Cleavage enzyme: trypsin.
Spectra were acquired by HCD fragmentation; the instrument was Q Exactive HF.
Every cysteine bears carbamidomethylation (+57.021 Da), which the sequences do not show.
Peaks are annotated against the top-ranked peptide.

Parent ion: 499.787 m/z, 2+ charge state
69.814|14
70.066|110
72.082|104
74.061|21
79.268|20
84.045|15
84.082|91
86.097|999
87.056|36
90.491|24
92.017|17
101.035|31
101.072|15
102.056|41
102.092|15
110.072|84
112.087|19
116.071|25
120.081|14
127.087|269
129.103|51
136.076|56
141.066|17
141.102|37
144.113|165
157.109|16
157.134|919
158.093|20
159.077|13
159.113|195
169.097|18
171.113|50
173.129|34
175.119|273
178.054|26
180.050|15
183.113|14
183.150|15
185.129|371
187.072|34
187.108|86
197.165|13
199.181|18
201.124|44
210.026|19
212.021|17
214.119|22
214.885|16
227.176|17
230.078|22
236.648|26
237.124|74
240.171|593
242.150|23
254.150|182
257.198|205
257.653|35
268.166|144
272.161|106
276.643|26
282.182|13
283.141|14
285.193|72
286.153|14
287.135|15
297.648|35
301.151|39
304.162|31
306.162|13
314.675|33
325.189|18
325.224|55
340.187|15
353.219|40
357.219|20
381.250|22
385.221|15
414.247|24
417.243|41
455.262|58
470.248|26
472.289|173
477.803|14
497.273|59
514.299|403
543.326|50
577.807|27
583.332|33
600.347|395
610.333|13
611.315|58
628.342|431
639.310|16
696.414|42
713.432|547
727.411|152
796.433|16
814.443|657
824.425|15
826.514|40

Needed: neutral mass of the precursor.
Mass (neutral) 997.559 Da, computed as (m/z − 1.00728) × 2.

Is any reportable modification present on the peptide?
Negative.

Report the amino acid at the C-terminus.
Arginine, written R.

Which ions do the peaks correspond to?
| m/z | ion |
|---|---|
| 86.10 | imm L/I |
| 157.13 | a2 |
| 814.44 | y7 |
| 628.34 | y5 |
| 514.30 | y4 |
| 185.13 | b2 |
| 175.12 | y1 |
| 159.11 | int. SV-CO |
| 254.15 | b3-H2O |
| 727.41 | y6 |
| 70.07 | imm P |
| 272.16 | b3 |
| 72.08 | imm V |
| 187.11 | int. SV |
| 497.27 | y4-NH3 |
| 611.32 | y5-NH3 |
| 455.26 | y8-H2O^2 |
| 201.12 | int. LS |
| 417.24 | y3 |
| 102.06 | imm E |
| 353.22 | b4-H2O |
| 301.15 | int. SVN |
| 87.06 | imm N |
| 257.65 | y4^2 |
| 173.13 | int. LS-CO |
| 314.68 | y5^2 |
| 304.16 | y2 |
| 214.12 | int. VN |
| 158.09 | y1-NH3 |
| 112.09 | imm R-NH3 |
| 325.19 | int. NPL |
| 169.10 | int. SV-H2O |
| 796.43 | y7-H2O |
| 157.11 | y1-H2O |
| 287.14 | y2-NH3 |
| 84.05 | imm E-H2O |
| 340.19 | int. PLE |
| 283.14 | int. SVN-H2O |
| 286.15 | y2-H2O |
| 183.11 | int. LS-H2O |
| 610.33 | y5-H2O |
| 306.16 | y5-NH3^2 |

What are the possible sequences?
ALSVNPLER - firm, 99%

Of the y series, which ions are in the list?
y1, y2, y3, y4, y5, y6 and y7.

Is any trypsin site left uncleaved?
Missed cleavages: none.